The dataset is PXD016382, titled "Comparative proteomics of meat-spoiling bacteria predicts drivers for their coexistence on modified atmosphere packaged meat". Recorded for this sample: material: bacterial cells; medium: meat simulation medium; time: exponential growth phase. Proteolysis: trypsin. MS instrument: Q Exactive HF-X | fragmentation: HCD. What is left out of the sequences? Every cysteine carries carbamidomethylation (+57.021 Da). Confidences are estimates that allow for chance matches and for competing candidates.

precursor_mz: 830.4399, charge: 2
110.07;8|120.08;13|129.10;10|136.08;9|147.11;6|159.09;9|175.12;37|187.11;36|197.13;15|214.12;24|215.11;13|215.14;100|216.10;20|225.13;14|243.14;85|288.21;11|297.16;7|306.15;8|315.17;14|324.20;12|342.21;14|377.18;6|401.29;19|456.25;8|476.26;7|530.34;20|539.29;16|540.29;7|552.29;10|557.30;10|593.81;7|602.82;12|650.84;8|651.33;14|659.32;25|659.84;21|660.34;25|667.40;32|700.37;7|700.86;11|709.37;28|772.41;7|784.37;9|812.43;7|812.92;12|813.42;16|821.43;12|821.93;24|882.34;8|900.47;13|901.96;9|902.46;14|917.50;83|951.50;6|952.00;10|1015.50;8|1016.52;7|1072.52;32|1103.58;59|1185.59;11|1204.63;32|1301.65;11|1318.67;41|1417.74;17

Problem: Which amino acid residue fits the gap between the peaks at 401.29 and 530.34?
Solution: The match is glutamate (E): gap 129.05, residue mass 129.04.

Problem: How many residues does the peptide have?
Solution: Number of residues: 13.

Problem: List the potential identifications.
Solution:
1) EIVNTWSYHELIR (almost certain)

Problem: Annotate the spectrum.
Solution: imm. H 110.07; imm. Y 136.08; imm. W 159.09; y1 175.12; internal-VN 214.12; a2 215.14; internal-NT 216.10; b2-H2O 225.13; b2 243.14; y2 288.21; internal-VNT-H2O 297.16; internal-VNT 315.17; b3-H2O 324.20; b3 342.21; y3 401.29; b4 456.25; y4 530.34; b5-H2O 539.29; y8^2+ 552.29; b5 557.30; y9-H2O^2+ 593.81; y9^2+ 602.82; y10-H2O^2+ 650.84; y10-NH3^2+ 651.33; y10^2+ 659.84; y5 667.40; y11-H2O^2+ 700.37; y11-NH3^2+ 700.86; y11^2+ 709.37; p-H2O^2+ 821.43; p-NH3^2+ 821.93; y7-NH3 900.47; y7 917.50; y8 1103.58; y9 1204.63; y10-NH3 1301.65; y10 1318.67; y11 1417.74
Probable co-eluting peptide: AVSFAIGDGALPSNEGR [z=2] - b5 476.26; y6 659.32; y7 772.41; y10 1015.50; y11 1072.52